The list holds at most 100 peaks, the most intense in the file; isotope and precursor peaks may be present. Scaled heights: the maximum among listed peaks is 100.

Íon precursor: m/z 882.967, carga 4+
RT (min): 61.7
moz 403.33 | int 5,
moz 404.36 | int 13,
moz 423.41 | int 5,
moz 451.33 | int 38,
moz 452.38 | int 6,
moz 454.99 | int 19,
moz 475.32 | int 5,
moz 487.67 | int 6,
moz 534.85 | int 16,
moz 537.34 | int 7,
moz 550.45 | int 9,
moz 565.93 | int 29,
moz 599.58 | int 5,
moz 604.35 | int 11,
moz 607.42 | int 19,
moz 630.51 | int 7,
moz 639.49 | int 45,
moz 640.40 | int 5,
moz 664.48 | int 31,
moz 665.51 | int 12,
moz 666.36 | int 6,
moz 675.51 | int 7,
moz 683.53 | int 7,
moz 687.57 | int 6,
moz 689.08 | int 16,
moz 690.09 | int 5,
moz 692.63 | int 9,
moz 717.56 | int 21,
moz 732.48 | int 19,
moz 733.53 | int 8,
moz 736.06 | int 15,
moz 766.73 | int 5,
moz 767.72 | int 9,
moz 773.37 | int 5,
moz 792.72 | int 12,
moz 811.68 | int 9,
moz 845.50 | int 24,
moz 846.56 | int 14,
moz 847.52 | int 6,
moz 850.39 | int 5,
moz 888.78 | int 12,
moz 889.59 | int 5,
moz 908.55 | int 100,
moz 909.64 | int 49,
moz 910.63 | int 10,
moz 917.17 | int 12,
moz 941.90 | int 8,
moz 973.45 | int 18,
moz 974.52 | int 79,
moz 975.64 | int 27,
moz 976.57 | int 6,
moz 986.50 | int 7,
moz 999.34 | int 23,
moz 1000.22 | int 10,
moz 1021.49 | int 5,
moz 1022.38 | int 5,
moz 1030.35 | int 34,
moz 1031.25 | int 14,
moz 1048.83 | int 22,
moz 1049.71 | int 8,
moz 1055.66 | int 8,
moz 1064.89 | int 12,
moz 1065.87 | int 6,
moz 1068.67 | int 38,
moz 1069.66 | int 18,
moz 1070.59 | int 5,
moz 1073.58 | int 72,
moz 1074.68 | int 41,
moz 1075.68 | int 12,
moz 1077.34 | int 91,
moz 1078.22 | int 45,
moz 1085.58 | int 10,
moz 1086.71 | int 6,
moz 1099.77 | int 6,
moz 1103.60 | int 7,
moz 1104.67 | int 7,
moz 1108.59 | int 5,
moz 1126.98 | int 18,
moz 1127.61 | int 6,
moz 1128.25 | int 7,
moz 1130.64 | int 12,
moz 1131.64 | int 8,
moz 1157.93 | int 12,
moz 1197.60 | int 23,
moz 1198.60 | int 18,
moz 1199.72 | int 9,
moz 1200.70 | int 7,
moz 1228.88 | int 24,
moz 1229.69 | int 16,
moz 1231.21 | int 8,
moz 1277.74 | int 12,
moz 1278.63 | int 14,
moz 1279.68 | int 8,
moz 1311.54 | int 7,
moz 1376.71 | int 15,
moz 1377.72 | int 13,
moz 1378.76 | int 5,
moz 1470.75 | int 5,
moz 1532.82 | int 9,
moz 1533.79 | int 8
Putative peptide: [iTRAQ8plex]-VAEQLEVGM[Oxidation]VGVNEGLISSVEC[Carbamidomethyl]PFGGVK[iTRAQ8plex] (confident, 99%)
PTMs: an iTRAQ 8-plex tag on the N-terminus, oxidation on M9, carbamidomethylation on C22 and an iTRAQ 8-plex tag on K28; Backbone bonds with an ion: 24 of 27; Protein: Succinate-semialdehyde dehydrogenase, mitochondrial (Aldh5a1, P51650); Measured neutral mass: 3527.839 Da; Residues the ladder does not order: N13-E14, S19-V20, P23-F24
Matched peaks: 404.36 b1 | 451.33 y1 | 452.38 y1 13C | 454.99 y6²⁺ | 475.32 b2 | 534.85 y7²⁺ | 550.45 y2 | 604.35 b3 | 607.42 y3 | 639.49 b9²⁺ | 664.48 y4 | 665.51 y4 13C | 689.08 b10²⁺ | 692.63 y10²⁺ | 717.56 b11²⁺ | 732.48 b4 | 733.53 b4 13C | 736.06 y11²⁺ | 792.72 y12²⁺ | 845.50 b5 | 846.56 b5 13C | 888.78 b14²⁺ | 908.55 y6 | 909.64 y6 13C | 917.17 b15²⁺ | 973.45 b16²⁺ | 974.52 b6 | 975.64 b6 13C | 999.34 y16²⁺ | 1030.35 b17²⁺ | 1048.83 y17²⁺ | 1055.66 b7-H2O | 1068.67 y7 | 1069.66 y7 13C | 1073.58 b7 or b18²⁺ | 1077.34 y18²⁺ | 1126.98 y19²⁺ | 1130.64 b8 | 1131.64 b8 13C | 1197.60 y8 | 1198.60 y8 13C | 1228.88 y21²⁺ | 1231.21 b21²⁺ | 1277.74 b9 | 1278.63 y22²⁺ or y9-H2O | 1376.71 b10 | 1377.72 b10 13C | 1470.75 y11 | 1532.82 b12 | 1533.79 b12 13C

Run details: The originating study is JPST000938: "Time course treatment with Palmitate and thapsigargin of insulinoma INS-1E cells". The sample was taken from Rattus rattus. Digest: trypsin. Spectra were acquired by CID fragmentation; the instrument was LTQ Orbitrap Velos. MS2 resolution: low (0.5 m/z tolerance).